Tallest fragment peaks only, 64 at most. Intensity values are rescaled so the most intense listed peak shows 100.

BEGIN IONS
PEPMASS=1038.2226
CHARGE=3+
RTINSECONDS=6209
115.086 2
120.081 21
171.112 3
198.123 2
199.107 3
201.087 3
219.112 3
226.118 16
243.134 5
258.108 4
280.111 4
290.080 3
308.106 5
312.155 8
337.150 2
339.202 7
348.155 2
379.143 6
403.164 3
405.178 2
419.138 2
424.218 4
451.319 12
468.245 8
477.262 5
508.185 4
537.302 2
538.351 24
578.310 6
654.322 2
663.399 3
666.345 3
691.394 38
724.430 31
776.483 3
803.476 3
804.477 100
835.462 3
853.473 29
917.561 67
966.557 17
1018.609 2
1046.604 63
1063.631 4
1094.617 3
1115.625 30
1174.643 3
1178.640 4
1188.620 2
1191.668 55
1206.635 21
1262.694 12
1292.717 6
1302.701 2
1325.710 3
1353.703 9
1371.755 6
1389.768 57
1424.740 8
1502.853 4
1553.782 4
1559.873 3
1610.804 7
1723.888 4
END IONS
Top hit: [TMTpro]-GDTLLLEC[Carbamidomethyl]FAEGLPTPQIEWSK[TMTpro]
Confidence: near certain, 99%
PTMs: a TMTpro tag on the N-terminus, carbamidomethylation on C8 and a TMTpro tag on K22 | Elemental formula: C129[13C]14H224N28[15N]4O42S | Theoretical neutral mass: 3111.6448 Da | Precursor mass error: +0.4 ppm | Share of listed intensity explained: 92% | Backbone bonds with an ion: 20 of 21 | Measured neutral mass: 3111.646 Da | Order not fixed by the main ion series: G1-D2
Interpreted peaks:
m/z 120.081: imm. F
m/z 171.112: internal GL
m/z 198.123: internal PQ-CO
m/z 199.107: internal PT
m/z 201.087: internal AE
m/z 219.112: internal FA
m/z 226.118: internal PQ
m/z 243.134: internal LE
m/z 258.108: internal AEG
m/z 280.111: internal C[Carbamidomethyl]F-CO
m/z 290.080: internal EC[Carbamidomethyl]
m/z 308.106: internal C[Carbamidomethyl]F
m/z 339.202: internal PQI
m/z 348.155: internal FAE
m/z 379.143: internal C[Carbamidomethyl]FA
m/z 403.164: internal LEC[Carbamidomethyl]
m/z 405.178: internal FAEG
m/z 424.218: internal PTPQ
m/z 451.319: y1
m/z 468.245: internal PQIE
m/z 477.262: b2
m/z 508.185: internal EC[Carbamidomethyl]FA
m/z 537.302: internal PTPQI
m/z 538.351: y2
m/z 578.310: b3
m/z 654.322: internal PQIEW
m/z 663.399: a4
m/z 666.345: internal PTPQIE
m/z 691.394: b4
m/z 724.430: y3
m/z 776.483: a5
m/z 804.477: b5
m/z 835.462: y4-H2O
m/z 853.473: y4
m/z 917.561: b6
m/z 966.557: y5
m/z 1018.609: a7
m/z 1046.604: b7
m/z 1094.617: y6
m/z 1174.643: y7-NH3
m/z 1178.640: a8
m/z 1188.620: b8-H2O
m/z 1191.668: y7
m/z 1206.635: b8
m/z 1292.717: y8
m/z 1325.710: a9
m/z 1353.703: b9
m/z 1371.755: y9-H2O
m/z 1389.768: y9
m/z 1424.740: b10
m/z 1502.853: y10
m/z 1553.782: b11
m/z 1559.873: y11
m/z 1610.804: b12
m/z 1723.888: b13

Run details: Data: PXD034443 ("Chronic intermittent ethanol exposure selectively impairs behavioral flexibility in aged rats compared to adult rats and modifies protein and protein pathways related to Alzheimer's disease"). organism=Rattus norvegicus. Sample conditions: material: hippocampus; time: aged (70 weeks old at start); tmt mix: ethanol gavage and water gavage rats; fraction: 17. Proteins were proteolysed with trypsin. Run on Q Exactive HF.